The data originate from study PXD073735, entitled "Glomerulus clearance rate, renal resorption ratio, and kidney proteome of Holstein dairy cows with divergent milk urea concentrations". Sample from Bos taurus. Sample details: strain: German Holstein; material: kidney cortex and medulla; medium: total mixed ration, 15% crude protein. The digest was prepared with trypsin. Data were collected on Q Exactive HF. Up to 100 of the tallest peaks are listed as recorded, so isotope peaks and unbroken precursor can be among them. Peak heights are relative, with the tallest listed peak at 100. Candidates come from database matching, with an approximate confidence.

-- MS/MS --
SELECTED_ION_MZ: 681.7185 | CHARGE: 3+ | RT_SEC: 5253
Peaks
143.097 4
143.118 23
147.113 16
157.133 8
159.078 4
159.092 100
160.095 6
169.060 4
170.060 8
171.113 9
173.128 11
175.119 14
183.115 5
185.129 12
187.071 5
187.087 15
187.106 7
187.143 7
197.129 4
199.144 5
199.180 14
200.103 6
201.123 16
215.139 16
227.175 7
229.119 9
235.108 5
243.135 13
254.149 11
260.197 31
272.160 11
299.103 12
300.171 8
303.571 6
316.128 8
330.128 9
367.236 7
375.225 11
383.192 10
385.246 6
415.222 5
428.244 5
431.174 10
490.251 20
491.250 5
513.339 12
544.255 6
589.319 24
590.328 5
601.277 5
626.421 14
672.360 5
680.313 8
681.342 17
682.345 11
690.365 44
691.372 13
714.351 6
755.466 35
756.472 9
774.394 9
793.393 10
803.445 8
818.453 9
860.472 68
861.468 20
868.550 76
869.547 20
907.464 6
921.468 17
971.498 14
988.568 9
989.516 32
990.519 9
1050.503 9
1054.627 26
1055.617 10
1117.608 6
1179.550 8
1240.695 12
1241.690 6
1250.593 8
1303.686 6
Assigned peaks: {"147.113": "y1 +K", "260.197": "y2 +I", "375.225": "y3 +D", "490.251": "y4 +D", "589.319": "y5 +V", "690.365": "y6 +T", "803.445": "y7 +L", "860.472": "y8 +G", "989.516": "y9 +E", "513.339": "b5", "626.421": "b6 +I", "755.466": "b7 +E", "868.550": "b8 +L", "1054.627": "b9 +W", "1240.695": "b11 +EG", "672.360": "y6-18", "971.498": "y9-18", "143.118": "int(GL-28)", "159.078": "int(EG-28)", "169.060": "int(EG-18)", "171.113": "int(GL)", "173.128": "int(TV-28)", "183.115": "int(TV-18)", "187.071": "int(EG)", "187.143": "int(LT-28)", "197.129": "int(LT-18)", "199.180": "int(LI-28)", "201.123": "int(TV)", "215.139": "int(LT)", "227.175": "int(LI)", "229.119": "int(DI)", "243.135": "int(IE)", "254.149": "int(GLT-18)", "272.160": "int(GLT)", "300.171": "int(LW)", "316.128": "int(WE)", "330.128": "int(VDD)", "385.246": "int(GLTL)", "431.174": "int(TVDD)", "159.092": "imm. W", "160.095": "imm. W isotope", "491.250": "y4 isotope", "691.372": "y6 isotope", "756.472": "b7 isotope", "861.468": "y8 isotope", "869.547": "b8 isotope", "990.519": "y9 isotope", "1241.690": "b11 isotope"}
Leading candidate: KGLTLIELWEGLTVDDIK (prob. 0.99)
Precursor error: +1.8 ppm
Share of listed intensity explained: 74%
Bonds covered: 13 of 17
Protein: Succinyl-CoA:3-ketoacid-coenzyme A transferase (OXCT1, A0A3Q1LIX4)
Residues: 482-499
Order taken from the database: K1-L5